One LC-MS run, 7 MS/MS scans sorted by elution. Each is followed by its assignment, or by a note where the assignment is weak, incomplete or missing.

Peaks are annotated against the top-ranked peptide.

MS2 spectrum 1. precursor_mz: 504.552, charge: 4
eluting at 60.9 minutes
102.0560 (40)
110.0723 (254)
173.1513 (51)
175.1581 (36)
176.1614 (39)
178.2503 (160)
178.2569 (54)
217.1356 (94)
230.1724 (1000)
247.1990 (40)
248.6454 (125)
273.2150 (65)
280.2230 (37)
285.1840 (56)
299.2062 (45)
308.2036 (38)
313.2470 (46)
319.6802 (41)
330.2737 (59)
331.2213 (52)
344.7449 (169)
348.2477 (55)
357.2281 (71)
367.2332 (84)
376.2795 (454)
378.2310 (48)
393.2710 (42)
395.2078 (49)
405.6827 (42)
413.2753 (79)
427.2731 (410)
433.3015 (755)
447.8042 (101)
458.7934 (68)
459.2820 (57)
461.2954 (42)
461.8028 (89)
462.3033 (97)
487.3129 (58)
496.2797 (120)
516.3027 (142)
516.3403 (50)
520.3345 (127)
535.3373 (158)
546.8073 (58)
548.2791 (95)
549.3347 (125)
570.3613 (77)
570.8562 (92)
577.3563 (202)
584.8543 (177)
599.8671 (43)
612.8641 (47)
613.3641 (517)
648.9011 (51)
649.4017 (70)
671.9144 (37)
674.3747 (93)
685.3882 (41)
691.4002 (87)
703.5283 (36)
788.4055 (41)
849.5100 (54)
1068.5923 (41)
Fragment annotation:
102.0560	immonium E
110.0723	immonium H
230.1724	tag ion
248.6454	b2++
285.1840	b3+++
367.2332	b1
376.2795	y1
427.2731	b3++
433.3015	y2
487.3129	EK[TMT6plex] internal
496.2797	b2
520.3345	y3
549.3347	b5++
577.3563	y4
584.8543	b6++
613.3641	b7++
674.3747	y5-NH3
691.4002	y5
Putative IDs: {"[TMT6plex]-HEK[TMT6plex]PFAGVNGSGK[TMT6plex]": "confident, 99%"}
Matched intensity: 61% | Order taken from the database: P4-F5

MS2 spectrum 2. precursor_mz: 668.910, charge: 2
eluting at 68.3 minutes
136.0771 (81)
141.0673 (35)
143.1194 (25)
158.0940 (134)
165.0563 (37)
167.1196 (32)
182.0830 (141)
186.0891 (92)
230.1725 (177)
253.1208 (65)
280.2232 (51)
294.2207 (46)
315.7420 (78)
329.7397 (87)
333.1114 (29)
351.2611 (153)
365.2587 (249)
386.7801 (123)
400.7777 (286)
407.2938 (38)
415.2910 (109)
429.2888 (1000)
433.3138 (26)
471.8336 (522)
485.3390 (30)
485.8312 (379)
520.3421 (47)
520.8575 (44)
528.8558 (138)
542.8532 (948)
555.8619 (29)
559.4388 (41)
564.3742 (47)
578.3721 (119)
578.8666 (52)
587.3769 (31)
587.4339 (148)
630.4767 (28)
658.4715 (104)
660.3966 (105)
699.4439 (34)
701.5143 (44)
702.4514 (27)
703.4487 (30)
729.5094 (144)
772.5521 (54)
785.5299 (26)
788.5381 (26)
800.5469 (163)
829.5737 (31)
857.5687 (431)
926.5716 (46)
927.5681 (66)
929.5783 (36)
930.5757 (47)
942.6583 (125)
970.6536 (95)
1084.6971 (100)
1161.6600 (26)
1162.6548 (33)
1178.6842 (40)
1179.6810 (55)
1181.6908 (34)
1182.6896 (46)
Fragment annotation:
136.0771	immonium Y
158.0940	NA-CO internal
182.0830	y1
186.0891	NA internal
230.1725	tag ion
253.1208	y2
400.7777	b4++
429.2888	b5++
485.8312	b6++
542.8532	b7++
559.4388	a1
578.3721	b8++
587.4339	b1
630.4767	a2
658.4715	b2
660.3966	p-NH3++
701.5143	a3
729.5094	b3
772.5521	a4
800.5469	b4
829.5737	a5
857.5687	b5
942.6583	a6
970.6536	b6
1084.6971	b7
Putative IDs: {"[TMT6plex]-K[TMT6plex]AAAGINAY": "confident, 99%"}
Matched intensity: 66% | Protein: Glutamate synthase (NADPH), homotetrameric (Dhaf_3501, B8FQ58) | Order taken from the database: none

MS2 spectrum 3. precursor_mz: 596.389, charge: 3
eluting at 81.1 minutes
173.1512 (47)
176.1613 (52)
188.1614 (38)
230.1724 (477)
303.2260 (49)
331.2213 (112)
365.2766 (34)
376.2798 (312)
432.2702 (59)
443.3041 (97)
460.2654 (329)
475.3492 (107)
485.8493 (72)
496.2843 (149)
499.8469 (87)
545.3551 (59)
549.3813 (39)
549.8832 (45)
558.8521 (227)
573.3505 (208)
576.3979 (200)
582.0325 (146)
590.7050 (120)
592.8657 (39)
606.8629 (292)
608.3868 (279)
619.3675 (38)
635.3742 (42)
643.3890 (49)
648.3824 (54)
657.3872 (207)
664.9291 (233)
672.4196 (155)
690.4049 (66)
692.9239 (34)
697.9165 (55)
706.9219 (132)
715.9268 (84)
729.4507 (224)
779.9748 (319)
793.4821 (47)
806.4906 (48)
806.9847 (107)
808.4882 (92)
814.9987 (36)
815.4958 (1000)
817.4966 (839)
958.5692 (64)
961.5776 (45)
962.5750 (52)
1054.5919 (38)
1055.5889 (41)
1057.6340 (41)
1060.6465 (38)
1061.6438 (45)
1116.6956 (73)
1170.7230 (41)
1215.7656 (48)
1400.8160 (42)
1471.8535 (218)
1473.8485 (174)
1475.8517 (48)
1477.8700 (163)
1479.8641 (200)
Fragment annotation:
230.1724	tag ion
376.2798	y1
443.3041	b5++
499.8469	b6++
549.3813	b7++
549.8832	b7++ isotope
619.3675	y3
690.4049	y4
Putative IDs: {"[TMT6plex]-K[TMT6plex]GLAGLVAQ[Deamidated]NK[TMT6plex]": "unlikely, 25%", "[TMT6plex]-K[TMT6plex]GLAGLVAQN[Deamidated]K[TMT6plex]": "unlikely, 20%", "none of these": "possible, 55%"}

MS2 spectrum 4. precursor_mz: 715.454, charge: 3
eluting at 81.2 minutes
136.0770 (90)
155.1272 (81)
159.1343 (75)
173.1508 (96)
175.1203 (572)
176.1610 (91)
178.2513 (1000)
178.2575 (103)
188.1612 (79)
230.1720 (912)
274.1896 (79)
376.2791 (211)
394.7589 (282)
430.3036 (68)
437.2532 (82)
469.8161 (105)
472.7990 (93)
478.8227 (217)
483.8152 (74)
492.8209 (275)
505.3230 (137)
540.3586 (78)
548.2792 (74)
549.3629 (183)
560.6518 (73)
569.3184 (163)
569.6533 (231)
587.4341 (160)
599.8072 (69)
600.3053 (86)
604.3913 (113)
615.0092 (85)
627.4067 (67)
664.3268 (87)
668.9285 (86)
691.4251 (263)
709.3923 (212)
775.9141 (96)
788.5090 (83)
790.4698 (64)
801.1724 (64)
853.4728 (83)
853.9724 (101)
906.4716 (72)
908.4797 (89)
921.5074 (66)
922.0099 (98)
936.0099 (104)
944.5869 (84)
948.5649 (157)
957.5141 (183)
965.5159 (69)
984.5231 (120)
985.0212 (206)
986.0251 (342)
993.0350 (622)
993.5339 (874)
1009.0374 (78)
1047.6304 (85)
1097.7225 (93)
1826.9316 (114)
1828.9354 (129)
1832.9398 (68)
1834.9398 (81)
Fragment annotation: none made
Putative IDs: no confident match

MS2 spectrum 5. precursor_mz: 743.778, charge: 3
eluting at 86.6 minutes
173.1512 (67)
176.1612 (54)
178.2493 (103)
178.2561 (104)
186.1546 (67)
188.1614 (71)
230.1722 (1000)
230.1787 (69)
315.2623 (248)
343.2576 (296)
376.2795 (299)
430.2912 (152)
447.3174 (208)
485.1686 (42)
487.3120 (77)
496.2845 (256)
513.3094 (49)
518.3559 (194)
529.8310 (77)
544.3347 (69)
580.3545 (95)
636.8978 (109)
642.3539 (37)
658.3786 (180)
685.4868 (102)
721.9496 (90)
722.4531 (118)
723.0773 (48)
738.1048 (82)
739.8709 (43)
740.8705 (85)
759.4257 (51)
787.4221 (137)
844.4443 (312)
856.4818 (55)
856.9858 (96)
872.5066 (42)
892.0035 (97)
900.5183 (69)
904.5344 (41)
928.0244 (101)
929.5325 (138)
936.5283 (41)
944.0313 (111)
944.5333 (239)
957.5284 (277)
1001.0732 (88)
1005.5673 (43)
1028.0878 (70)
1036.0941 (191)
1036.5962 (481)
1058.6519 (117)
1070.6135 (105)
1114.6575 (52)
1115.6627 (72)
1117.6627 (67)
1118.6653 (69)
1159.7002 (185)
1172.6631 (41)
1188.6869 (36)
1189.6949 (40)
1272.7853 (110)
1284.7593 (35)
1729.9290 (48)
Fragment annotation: none made
Putative IDs: unknown

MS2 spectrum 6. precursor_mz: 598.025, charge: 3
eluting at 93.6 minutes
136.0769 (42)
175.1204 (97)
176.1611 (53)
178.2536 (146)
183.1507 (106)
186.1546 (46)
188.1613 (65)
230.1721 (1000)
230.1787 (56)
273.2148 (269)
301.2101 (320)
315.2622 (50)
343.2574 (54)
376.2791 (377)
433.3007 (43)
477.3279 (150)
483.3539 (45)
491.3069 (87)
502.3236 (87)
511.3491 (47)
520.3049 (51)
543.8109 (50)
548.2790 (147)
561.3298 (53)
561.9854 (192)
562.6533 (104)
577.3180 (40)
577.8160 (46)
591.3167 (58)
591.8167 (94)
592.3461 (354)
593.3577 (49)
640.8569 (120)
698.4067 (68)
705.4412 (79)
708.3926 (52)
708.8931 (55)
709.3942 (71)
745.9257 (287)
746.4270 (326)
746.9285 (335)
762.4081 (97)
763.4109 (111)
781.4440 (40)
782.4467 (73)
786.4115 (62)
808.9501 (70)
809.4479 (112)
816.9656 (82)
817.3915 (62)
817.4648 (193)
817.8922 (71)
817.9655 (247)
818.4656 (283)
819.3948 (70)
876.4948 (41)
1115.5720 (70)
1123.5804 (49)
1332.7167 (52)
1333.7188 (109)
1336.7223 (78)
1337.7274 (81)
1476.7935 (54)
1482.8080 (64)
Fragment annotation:
230.1721	tag ion
315.2622	a1
343.2574	b1
376.2791	y1
477.3279	y2
592.3461	p-NH3+++
762.4081	b5
Putative IDs: {"[TMT6plex]-IM[Dioxidation]AANLVNNITK[TMT6plex]": "possible, 40%", "none of these": "possible, 60%"}

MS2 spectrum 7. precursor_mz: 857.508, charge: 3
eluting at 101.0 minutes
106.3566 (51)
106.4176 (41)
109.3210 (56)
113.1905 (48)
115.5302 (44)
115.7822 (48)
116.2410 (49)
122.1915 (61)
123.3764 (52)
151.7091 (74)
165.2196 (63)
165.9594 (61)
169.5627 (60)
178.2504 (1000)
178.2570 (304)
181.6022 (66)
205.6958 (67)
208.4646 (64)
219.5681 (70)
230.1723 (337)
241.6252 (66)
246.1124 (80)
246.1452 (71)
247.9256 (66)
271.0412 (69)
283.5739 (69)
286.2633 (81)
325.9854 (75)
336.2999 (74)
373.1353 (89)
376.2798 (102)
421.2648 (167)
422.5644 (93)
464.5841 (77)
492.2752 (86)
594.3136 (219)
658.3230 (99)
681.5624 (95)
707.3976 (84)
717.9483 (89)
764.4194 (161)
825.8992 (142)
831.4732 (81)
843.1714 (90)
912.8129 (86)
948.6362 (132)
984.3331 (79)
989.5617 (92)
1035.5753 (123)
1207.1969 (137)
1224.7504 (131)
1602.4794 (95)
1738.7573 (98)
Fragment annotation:
230.1723	tag ion
376.2798	y1
594.3136	b3
707.3976	b4
717.9483	y8++
764.4194	b5
948.6362	y4
1035.5753	b8
1224.7504	y6
Putative IDs: {"[TMT6plex]-SSW[Trp->Kynurenin]IGLTGTPIFETNK[TMT6plex]K[TMT6plex]": "probable, 85%", "none of these": "unlikely, 15%"}
Matched intensity: 23% | Protein: Type I restriction enzyme endonuclease subunit (Dhaf_3955, B8FSI0) | Order taken from the database: S1-W3, L6-G8, P10-I11, F12-E13, T14-K16

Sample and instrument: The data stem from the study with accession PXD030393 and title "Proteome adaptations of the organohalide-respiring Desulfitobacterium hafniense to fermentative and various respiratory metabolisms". Sample: Desulfitobacterium hafniense DCB-2. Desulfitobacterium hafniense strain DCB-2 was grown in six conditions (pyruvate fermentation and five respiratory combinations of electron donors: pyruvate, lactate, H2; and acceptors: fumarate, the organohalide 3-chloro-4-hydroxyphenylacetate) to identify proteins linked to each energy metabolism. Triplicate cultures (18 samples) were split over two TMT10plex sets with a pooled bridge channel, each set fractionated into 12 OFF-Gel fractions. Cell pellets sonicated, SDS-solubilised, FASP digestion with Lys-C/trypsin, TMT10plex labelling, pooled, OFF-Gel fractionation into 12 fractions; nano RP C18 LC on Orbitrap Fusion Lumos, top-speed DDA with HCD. Sample details: strain: DCB-2; material: cells; extract: OFF-Gel peptide fraction; fraction: 11. Digestion of the proteins employed trypsin. Acquisition: HCD on Orbitrap Fusion Lumos.